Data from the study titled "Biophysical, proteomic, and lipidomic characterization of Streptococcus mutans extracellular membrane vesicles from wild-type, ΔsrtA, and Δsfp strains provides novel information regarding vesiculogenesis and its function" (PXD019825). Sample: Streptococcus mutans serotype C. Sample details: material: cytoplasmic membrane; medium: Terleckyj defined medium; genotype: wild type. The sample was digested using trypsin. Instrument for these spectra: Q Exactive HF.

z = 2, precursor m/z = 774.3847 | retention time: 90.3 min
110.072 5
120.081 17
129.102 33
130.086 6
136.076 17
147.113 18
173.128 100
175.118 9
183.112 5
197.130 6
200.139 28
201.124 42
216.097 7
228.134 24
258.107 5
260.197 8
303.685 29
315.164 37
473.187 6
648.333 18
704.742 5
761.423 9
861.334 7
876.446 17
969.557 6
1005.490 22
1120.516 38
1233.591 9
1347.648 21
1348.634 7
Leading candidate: SINLDEDLMQEIK (confidence 0.99)
PTMs: none
Monoisotopic mass: 1546.7549 Da
Share of listed intensity explained: 79%
Source protein: Gramicidin S synthetase (SMU_1341c, Q8DTJ6)
Protein positions: 34-46
Species: Streptococcus mutans
Residues whose order the peaks leave open: S1-I2, M9-E11
Annotation:
110.072 5 unassigned
120.081 17 unassigned
129.102 33 y1-H2O
130.086 6 y1-NH3
136.076 17 unassigned
147.113 18 y1
173.128 100 a2
175.118 9 unassigned
183.112 5 b2-H2O
197.130 6 unassigned
200.139 28 IN-CO internal
201.124 42 b2
216.097 7 unassigned
228.134 24 IN internal
258.107 5 QE internal
260.197 8 y2
303.685 29 unassigned
315.164 37 b3
473.187 6 LDED internal
648.333 18 y5
704.742 5 unassigned
761.423 9 y6
861.334 7 unassigned
876.446 17 y7
969.557 6 unassigned
1005.490 22 y8
1120.516 38 y9
1233.591 9 y10
1347.648 21 y11
1348.634 7 unassigned